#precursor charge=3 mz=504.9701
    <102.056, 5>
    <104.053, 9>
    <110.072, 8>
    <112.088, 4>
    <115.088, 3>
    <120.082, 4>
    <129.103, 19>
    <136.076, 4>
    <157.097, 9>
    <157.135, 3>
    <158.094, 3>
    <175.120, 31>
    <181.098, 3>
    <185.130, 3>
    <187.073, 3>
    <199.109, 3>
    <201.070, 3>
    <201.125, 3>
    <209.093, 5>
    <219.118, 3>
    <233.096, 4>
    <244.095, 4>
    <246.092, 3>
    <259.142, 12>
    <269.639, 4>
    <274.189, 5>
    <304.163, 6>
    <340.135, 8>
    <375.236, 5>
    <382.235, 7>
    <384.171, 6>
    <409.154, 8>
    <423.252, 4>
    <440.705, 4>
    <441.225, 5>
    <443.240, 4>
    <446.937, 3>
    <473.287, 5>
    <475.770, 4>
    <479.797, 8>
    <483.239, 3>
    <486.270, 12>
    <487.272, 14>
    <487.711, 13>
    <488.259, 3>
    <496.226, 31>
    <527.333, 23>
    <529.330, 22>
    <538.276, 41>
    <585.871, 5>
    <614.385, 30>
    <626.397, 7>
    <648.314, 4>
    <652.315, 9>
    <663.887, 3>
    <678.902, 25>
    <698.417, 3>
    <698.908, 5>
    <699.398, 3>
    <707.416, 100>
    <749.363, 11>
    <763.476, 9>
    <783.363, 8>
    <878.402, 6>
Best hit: VGEGIVLGRETVKR
ID confidence: very high, 99%
Formula: C65H117N21O20
Intensity explained: 47%
Bonds covered: 8 of 13
Protein: Alanine racemase (DEACI_0852, A0A8S0X3L7)
Species: Acididesulfobacillus acetoxydans
Order not fixed by the main ion series: G8-K13
Fragment annotation:
mz,ion
175.120,y1 +R
423.252,y7 2+
479.797,y8 2+ +L
529.330,y9 2+ +V
585.871,y10 2+ +I
614.385,y11 2+ +G
678.902,y12 2+ +E
707.416,y13 2+ +G
157.097,b2 +VG
158.094,y1-NH3
698.417,y13-H2O 2+
698.908,y13-NH3 2+
129.103,a2
187.073,internal GE
201.125,internal TV
244.095,internal GEG
486.270,internal RETV
102.056,Imm-E
112.088,Imm-R-NH3
Probably mixed in: M[Oxidation]VHVPVVGR, charge 2, m/z 505.29; its peaks: b3 384.171, b4 483.239, y5 527.333, y6 626.397

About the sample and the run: The sample is from Acididesulfobacillus acetoxydans. Sample conditions: strain: DSM 29876; material: cells; medium: anoxic basal medium with glycerol and yeast extract; time: mid-exponential phase; treatment: sulfate as electron acceptor (20 mM sulfate). The protease here was trypsin. Instrument: Orbitrap Exploris 480, HCD.